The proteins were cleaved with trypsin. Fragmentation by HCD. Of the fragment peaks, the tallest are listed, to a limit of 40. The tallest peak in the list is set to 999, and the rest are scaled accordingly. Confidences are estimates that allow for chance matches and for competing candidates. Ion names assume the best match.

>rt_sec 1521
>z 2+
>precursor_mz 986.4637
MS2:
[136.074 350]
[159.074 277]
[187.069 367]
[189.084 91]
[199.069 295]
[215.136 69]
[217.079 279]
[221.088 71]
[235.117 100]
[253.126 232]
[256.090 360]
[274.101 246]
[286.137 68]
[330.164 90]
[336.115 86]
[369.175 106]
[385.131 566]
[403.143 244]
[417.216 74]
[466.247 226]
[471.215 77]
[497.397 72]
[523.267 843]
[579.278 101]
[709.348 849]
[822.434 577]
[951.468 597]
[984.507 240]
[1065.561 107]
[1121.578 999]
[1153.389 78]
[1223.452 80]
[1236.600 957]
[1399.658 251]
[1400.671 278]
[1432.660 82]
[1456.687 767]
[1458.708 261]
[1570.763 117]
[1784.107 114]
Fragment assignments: 253.126 y2, 466.247 y4, 523.267 y5, 709.348 y6, 822.434 y7, 951.468 y8, 1121.578 y10, 1236.600 y11, 1399.658 y12, 1456.687 y13, 187.069 b2, 274.101 b3, 403.143 b4, 235.117 y2-H2O, 256.090 b3-H2O, 385.131 b4-H2O, 159.074 a2, 189.084 int SE-CO, 199.069 int SE-H2O, 217.079 int SE, 221.088 int GY, 286.137 int DGI, 330.164 int SEL, 336.115 int GYD, 136.074 immonium Y, 1400.671 y12 13C
Peptide matches:
#1 DASELGYDGIEIWGGRPH | almost certain
Chemical formula: C87H126N24O29
Matched intensity: 86%
Backbone bonds with an ion: 13 of 17
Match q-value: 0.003
Cleavage: one end was not made by the enzyme